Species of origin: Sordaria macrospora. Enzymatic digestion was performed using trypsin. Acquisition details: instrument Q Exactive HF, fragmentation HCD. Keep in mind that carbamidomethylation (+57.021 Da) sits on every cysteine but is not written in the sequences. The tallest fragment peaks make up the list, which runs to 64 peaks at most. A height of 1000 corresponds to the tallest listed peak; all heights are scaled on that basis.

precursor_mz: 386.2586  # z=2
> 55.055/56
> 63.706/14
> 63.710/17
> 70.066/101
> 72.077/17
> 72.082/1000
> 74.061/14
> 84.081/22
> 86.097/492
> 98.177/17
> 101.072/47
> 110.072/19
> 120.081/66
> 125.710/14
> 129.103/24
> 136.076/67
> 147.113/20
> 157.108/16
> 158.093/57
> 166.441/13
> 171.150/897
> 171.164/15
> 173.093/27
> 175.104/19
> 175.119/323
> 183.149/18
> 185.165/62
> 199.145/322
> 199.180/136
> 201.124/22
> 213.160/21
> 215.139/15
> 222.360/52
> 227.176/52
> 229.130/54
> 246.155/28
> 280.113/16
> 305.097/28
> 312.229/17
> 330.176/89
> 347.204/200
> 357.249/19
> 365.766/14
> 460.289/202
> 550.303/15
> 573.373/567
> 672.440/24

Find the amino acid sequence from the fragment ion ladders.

The precursor at m/z 386.2586, charge 2+, has a neutral mass of 770.503 Da.

From a start of water plus a proton (19.018), the y ions read from the C-terminal end:
y1 175.119: +156.101 = R
y2 246.155: +71.036 = A
y3 347.204: +101.049 = T
y4 460.289: +113.085 = L/I
y5 573.373: +113.084 = L/I
y6 672.440: +99.067 = V
Delta mass, final y ion to intact peptide (MH+): 99.07 = V

From a start of one proton (1.007), the b ions read from the N-terminal end:
b2 199.145: +198.138 = a mass that would fit V + V
b3 312.229: +113.084 = L/I

The peptide assignment is VVLITAR, for which the calculated mass is 770.501 Da. Telling L from I takes more than these masses.

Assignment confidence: very strong, 99%
Assignments:
mz,ion
72.082,imm V
74.061,imm T
86.097,imm L/I
157.108,y1-H2O
158.093,y1-NH3
171.150,a2
173.093,internal TA
175.119,y1
185.165,internal VL-CO
199.145,b2
199.180,internal LI-CO
213.160,internal VL
215.139,internal IT
227.176,internal LI
229.130,y2-NH3
246.155,y2
312.229,b3
330.176,y3-NH3
347.204,y3
460.289,y4
573.373,y5
672.440,y6